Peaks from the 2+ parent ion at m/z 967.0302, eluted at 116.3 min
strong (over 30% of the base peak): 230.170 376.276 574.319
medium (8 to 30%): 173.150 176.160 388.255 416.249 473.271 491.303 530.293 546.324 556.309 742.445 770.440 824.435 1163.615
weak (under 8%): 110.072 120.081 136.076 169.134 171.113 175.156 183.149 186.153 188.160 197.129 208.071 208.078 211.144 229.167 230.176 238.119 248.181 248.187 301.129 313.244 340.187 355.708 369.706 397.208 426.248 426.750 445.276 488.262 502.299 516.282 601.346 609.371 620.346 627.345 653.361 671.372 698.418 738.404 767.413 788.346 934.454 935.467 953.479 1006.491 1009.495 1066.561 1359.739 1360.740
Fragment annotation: y1+ +K[+229.1629] = 376.276, y2+ +D = 491.303, y3+ +E = 620.346, y4+ +F = 767.413, y5+ +G = 824.435, y6+ +E = 953.479, y7+ +L = 1066.561, y8+ +P = 1163.615, y10+ +PV = 1359.739, b1+ +[+229.1629]-W = 416.249, b2+ +G = 473.271, b3+ +T = 574.319, b4+ +P = 671.372, b5+ +V = 770.440, y6-H2O+ = 935.467, b3-H2O+ = 556.309, b4-H2O+ = 653.361, a1+ = 388.255, a2+ = 445.276, a3+ = 546.324, a5+ = 742.445, internal PV-CO = 169.134, internal PL-CO = 183.149, internal PV = 197.129, internal PL = 211.144, internal PLE = 340.187, internal PLEG = 397.208, immonium F = 120.081, tag ion = 230.170, y10+ isotope = 1360.740
Peptide: [+229.1629]-WGTPVPLEGFEDK[+229.1629]
Match probability: 99%
PTMs: a TMT 6/10/11-plex tag on the N-terminus and a TMT 6/10/11-plex tag on K13; Molecular formula: C85[13C]8H139N17[15N]2O25; Monoisotopic mass: 1932.0399 Da; Species: Homo sapiens

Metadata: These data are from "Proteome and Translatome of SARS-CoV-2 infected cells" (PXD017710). The sample comes from Homo sapiens. Sample details: run type: fraction series; material: cells; fraction: 5. Digestion protease: trypsin. MS2 spectra: HCD, acquired on Q Exactive HF.